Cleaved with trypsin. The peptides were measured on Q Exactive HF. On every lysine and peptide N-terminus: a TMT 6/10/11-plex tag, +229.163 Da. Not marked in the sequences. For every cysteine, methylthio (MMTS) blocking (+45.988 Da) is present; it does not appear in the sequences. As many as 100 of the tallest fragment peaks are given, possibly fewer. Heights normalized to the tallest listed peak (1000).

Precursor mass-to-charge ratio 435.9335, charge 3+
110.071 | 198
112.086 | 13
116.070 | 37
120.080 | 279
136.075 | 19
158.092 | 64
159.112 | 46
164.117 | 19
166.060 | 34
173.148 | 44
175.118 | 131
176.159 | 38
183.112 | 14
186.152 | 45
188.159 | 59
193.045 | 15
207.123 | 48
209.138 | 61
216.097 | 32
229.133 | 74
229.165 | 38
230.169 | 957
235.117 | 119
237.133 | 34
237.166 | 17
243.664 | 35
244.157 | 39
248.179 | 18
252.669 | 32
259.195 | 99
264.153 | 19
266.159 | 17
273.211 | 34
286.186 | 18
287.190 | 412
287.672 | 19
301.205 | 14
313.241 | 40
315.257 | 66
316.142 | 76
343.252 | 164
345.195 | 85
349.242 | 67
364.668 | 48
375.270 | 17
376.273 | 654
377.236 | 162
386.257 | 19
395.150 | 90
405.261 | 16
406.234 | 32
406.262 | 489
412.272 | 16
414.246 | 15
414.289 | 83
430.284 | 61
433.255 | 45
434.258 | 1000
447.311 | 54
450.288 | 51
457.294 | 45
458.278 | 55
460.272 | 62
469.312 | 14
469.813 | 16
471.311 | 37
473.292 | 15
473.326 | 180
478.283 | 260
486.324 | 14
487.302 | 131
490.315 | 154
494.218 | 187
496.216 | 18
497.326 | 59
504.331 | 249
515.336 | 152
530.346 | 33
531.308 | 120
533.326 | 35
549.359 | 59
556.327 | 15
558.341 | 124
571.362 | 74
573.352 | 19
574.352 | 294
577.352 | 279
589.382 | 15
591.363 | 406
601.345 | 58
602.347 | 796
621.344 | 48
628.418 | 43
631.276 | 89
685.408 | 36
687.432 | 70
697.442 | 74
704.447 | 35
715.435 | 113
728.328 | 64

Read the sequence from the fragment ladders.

With a charge of 3+, the precursor at m/z 435.9335 amounts to 1304.779 Da as a neutral molecule.

In the y series, reading runs from the C-terminus and begins at water plus a proton (19.018):
y1 376.273: +357.255 = K(+229.16)
y2 504.331: +128.058 = Q
y3 591.363: +87.032 = S
y4 704.447: +113.084 = L/I
Last y ion to whole peptide (MH+): 601.34 = a mass that would fit W + W, after taking off the terminal +229.16

Take a proton (1.007) as the start and read the b series from the N-terminus:
b1 287.190: +286.183 = G with the terminal +229.16
b2 434.258: +147.068 = F
b3 531.308: +97.050 = P
b4 602.347: +71.039 = A
b5 715.435: +113.088 = L/I
How far from the last b ion to MH+ minus water? 572.34 = a gap, not read here

The assignment is GFPALSQK, and calculation gives its mass as 1304.786 Da. The masses do not tell L from I, so that choice is not read from the ladders.

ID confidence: firm, 99%
Peak labels:
m/z 434.258: b2
m/z 230.169: whole tag
m/z 602.347: b4
m/z 376.273: y1
m/z 406.262: a2
m/z 287.190: b1
m/z 591.363: y3
m/z 574.352: a4
m/z 120.080: immonium F
m/z 504.331: y2
m/z 487.302: y2-NH3
m/z 531.308: b3
m/z 715.435: b5
m/z 259.195: a1
m/z 687.432: a5
m/z 244.157: y2-NH3++
m/z 704.447: y4
m/z 252.669: y2++
m/z 216.097: internal SQ
m/z 287.672: y3-NH3++
m/z 573.352: y3-H2O
m/z 486.324: y2-H2O